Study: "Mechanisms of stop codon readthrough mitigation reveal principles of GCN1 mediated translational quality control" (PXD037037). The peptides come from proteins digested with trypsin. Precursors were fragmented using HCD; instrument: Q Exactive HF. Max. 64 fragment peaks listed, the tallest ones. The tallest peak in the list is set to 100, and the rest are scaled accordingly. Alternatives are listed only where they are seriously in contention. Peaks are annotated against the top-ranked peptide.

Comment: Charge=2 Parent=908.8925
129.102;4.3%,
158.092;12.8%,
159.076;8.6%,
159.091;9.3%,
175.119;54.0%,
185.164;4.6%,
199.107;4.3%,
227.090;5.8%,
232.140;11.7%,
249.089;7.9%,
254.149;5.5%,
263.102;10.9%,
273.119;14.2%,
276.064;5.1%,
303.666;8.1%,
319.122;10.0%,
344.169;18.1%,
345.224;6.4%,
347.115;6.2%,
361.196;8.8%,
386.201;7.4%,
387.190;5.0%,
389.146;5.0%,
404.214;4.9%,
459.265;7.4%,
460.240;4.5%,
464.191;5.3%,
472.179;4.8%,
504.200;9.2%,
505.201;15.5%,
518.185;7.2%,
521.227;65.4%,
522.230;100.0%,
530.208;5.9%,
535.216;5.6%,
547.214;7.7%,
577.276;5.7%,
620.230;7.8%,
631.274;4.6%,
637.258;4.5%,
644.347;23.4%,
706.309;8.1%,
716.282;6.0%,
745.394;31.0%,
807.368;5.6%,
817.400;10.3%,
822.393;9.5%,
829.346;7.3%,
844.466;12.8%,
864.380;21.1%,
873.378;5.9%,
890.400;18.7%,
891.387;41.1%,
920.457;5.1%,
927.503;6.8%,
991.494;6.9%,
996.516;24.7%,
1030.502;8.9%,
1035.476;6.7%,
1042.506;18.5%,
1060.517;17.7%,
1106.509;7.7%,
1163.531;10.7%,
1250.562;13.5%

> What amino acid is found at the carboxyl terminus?
Arginine (R).

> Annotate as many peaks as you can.
175.119 -> y1, 464.191 -> y3, 577.276 -> y4, 706.309 -> y5, 807.368 -> y6, 920.457 -> y7, 1035.476 -> y8, 1106.509 -> y9, 1163.531 -> y10, 1250.562 -> y11, 249.089 -> b2, 158.092 -> y1-NH3

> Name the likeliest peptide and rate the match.
M(+15.99)TNGFSGADLTEIC(+57.02)Q(+0.98)R
Confidence: 0.99